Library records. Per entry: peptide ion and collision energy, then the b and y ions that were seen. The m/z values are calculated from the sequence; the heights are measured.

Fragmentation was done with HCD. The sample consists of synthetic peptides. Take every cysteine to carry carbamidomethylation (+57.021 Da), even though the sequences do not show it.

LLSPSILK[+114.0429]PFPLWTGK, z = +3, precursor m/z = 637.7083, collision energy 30
(147.113, 3) = y1
(204.134, 5) = y2
(227.175, 42) = b2
(305.182, 12) = y3
(314.207, 13) = b3
(351.203, 8) = y6²⁺
(411.260, 6) = b4
(473.263, 13) = y8²⁺
(491.261, 12) = y4
(498.292, 13) = b5
(594.332, 10) = y9²⁺
(604.345, 4) = y5
(611.376, 7) = b6
(650.874, 6) = y10²⁺
(654.390, 7) = b11²⁺
(701.398, 59) = y6
(707.416, 4) = y11²⁺
(724.460, 4) = b7
(750.932, 3) = y12²⁺
(799.459, 34) = y13²⁺
(842.975, 37) = y14²⁺
(848.466, 6) = y7
(899.517, 6) = y15²⁺
(945.519, 100) = y8
(966.598, 4) = b8
(1187.657, 15) = y9
(1300.741, 7) = y10

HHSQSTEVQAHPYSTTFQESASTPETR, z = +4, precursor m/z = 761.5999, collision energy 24
(251.635, 2) = y4²⁺
(275.125, 3) = b2
(276.167, 3) = y2
(502.262, 25) = y4
(553.260, 2) = y10²⁺
(603.310, 10) = y5
(621.784, 2) = b11²⁺
(646.966, 2) = y17³⁺
(678.295, 2) = b6
(689.649, 5) = b18³⁺
(690.342, 37) = y6
(732.663, 10) = b19³⁺
(746.354, 2) = y20³⁺
(751.842, 2) = b13²⁺
(761.379, 100) = y7
(761.674, 34) = b20³⁺
(845.882, 7) = b15²⁺
(848.411, 19) = y8
(896.406, 31) = b16²⁺
(969.945, 27) = y17²⁺
(977.453, 12) = y9
(1033.969, 17) = b18²⁺
(1034.465, 20) = b9
(1098.491, 7) = b19²⁺
(1105.502, 2) = b10
(1177.525, 2) = b21²⁺

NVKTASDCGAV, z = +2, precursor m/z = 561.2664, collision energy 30
(118.086, 74) = y1
(189.123, 66) = y2
(214.119, 93) = b2
(246.145, 17) = y3
(342.214, 9) = b3
(358.682, 19) = b7²⁺
(406.175, 8) = y4
(438.698, 25) = b8²⁺
(467.208, 31) = b9²⁺
(502.727, 21) = b10²⁺
(514.298, 26) = b5
(601.330, 10) = b6
(716.357, 33) = b7
(876.388, 19) = b8
(908.414, 79) = y9
(933.409, 100) = b9
(1004.447, 55) = b10

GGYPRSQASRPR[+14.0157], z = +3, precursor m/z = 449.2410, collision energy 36
(115.050, 31) = b2
(143.597, 3) = y2²⁺
(189.135, 71) = y1
(221.648, 4) = y3²⁺
(265.164, 9) = y4²⁺
(278.114, 16) = b3
(286.187, 96) = y2
(300.682, 9) = y5²⁺
(364.712, 11) = y6²⁺
(408.228, 100) = y7²⁺
(486.278, 9) = y8²⁺
(529.320, 12) = y4
(530.768, 26) = b10²⁺
(531.267, 21) = b5
(534.805, 51) = y9²⁺
(579.294, 20) = b11²⁺
(600.358, 11) = y5
(616.336, 14) = y10²⁺
(618.299, 7) = b6
(728.416, 3) = y6
(746.358, 17) = b7
(815.448, 11) = y7
(817.395, 8) = b8
(904.427, 8) = b9

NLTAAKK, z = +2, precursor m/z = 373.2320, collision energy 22
(147.113, 5) = y1
(228.134, 29) = b2
(275.208, 2) = y2
(316.211, 9) = y6²⁺
(329.182, 3) = b3
(346.245, 4) = y3
(417.282, 15) = y4
(471.256, 1) = b5
(518.330, 100) = y5
(631.414, 8) = y6

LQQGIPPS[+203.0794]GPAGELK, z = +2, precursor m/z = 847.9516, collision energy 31
(242.150, 22) = b2
(260.197, 2) = y2
(370.208, 8) = b3
(427.230, 27) = b4
(540.314, 21) = b5
(578.298, 5) = y10²⁺
(614.351, 3) = y6
(671.372, 4) = y7
(961.484, 2) = y8
(1058.536, 3) = y9
(1155.589, 100) = y10
(1325.695, 2) = y12

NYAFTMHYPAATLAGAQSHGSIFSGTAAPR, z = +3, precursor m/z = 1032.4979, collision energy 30
(175.119, 7) = y1
(272.172, 24) = y2
(278.114, 47) = b2
(343.209, 6) = y3
(349.151, 58) = b3
(572.315, 6) = y6
(597.267, 7) = b5
(600.810, 16) = y12²⁺
(644.326, 16) = y13²⁺
(659.347, 19) = y7
(772.384, 16) = y16²⁺
(806.416, 39) = y8
(807.903, 14) = y17²⁺
(864.445, 5) = y18²⁺
(865.366, 28) = b7
(919.500, 14) = y9
(950.487, 6) = y20²⁺
(1006.532, 31) = y10
(1028.429, 38) = b8
(1034.532, 99) = y22²⁺
(1063.553, 100) = y11
(1116.064, 28) = y23²⁺
(1184.593, 31) = y24²⁺
(1200.612, 28) = y12
(1267.556, 7) = b11
(1287.644, 29) = y13
(1368.604, 6) = b12
(1415.703, 14) = y14
(1543.761, 23) = y16
(1614.798, 13) = y17